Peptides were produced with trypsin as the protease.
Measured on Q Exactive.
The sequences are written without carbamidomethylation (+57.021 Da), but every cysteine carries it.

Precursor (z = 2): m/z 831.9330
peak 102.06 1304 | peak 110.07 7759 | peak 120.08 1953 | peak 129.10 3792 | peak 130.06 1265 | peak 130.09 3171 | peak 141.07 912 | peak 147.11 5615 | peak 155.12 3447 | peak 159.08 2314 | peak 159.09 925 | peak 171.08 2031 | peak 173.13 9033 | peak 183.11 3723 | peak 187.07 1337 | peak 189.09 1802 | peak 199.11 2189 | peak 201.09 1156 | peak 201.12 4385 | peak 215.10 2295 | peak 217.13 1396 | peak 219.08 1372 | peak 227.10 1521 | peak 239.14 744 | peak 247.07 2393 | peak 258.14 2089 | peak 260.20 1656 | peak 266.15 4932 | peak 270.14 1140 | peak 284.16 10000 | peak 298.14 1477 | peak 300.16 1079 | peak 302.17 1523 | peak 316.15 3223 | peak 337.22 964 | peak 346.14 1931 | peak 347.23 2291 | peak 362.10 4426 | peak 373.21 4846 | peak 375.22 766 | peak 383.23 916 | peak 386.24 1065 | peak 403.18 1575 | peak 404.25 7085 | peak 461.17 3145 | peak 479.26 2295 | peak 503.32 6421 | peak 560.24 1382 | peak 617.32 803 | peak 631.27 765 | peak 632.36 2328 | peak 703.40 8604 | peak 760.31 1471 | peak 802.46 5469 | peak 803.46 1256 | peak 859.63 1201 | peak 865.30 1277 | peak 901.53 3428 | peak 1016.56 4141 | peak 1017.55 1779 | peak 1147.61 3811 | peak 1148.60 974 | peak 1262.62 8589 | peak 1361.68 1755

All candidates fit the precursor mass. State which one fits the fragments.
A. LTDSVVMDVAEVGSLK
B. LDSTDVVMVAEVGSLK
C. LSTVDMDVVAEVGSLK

Answer: C
Counting the matched b and y ions gives 9 for A, 9 for B and 15 for C.

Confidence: 99%
Identified fragments:
ion	m/z
Imm-E	102.06
y1-H2O	129.10
y1-NH3	130.09
y1	147.11
int ST-H2O	171.08
a2	173.13
b2-H2O	183.11
int ST	189.09
int AE	201.09
b2	201.12
int VD	215.10
int DM-CO	219.08
int DM	247.07
int GSL	258.14
y2	260.20
b3-H2O	284.16
int TVD-H2O	298.14
int VAE	300.16
b3	302.17
int TVD	316.15
int VDM	346.14
y3	347.23
int DMD	362.10
b4-H2O	383.23
y4-H2O	386.24
int STVD	403.18
y4	404.25
int VDMD	461.17
y5	503.32
y6	632.36
y7	703.40
y8	802.46
y9	901.53
y10	1016.56
y11	1147.61
y12	1262.62
y13	1361.68